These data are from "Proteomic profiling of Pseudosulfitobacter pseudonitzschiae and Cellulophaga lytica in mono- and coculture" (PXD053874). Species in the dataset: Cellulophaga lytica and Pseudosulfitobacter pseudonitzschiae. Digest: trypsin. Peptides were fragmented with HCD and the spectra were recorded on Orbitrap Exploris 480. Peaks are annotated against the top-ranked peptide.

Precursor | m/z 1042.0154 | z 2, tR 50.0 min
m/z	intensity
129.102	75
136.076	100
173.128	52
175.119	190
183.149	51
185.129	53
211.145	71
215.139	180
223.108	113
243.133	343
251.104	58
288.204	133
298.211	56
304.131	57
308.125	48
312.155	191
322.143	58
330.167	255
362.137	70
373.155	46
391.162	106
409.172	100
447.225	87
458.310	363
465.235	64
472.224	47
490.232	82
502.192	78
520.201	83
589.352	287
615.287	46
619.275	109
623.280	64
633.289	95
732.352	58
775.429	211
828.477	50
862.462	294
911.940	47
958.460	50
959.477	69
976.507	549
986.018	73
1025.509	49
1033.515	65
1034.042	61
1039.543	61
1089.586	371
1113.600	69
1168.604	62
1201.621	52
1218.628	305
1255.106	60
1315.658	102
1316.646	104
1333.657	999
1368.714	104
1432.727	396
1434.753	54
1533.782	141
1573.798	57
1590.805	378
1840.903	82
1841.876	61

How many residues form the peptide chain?
Residue count: 18.

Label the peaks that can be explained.
136.076	imm. Y
175.119	y_1
215.139	a_2
223.108	int. SY-CO
243.133	b_2
251.104	int. SY
288.204	y_2
304.131	int. YGT-H2O
308.125	int. SYG
312.155	b_3-H2O
322.143	int. YGT
330.167	b_3
409.172	int. SYGT
458.310	y_4
589.352	y_5
633.289	b_6-H2O
732.352	b_7-H2O
775.429	y_6
862.462	y_7
911.940	y_16-H2O²⁺
959.477	y_8-NH3
976.507	y_8
1033.515	p-NH3²⁺
1089.586	y_9
1201.621	y_10-NH3
1218.628	y_10
1315.658	y_11-H2O
1316.646	y_11-NH3
1333.657	y_11
1432.727	y_12
1533.782	y_13
1590.805	y_14
1840.903	y_16

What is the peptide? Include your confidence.
IESYGTVDELNSWMGLIR
Reliability: 0.99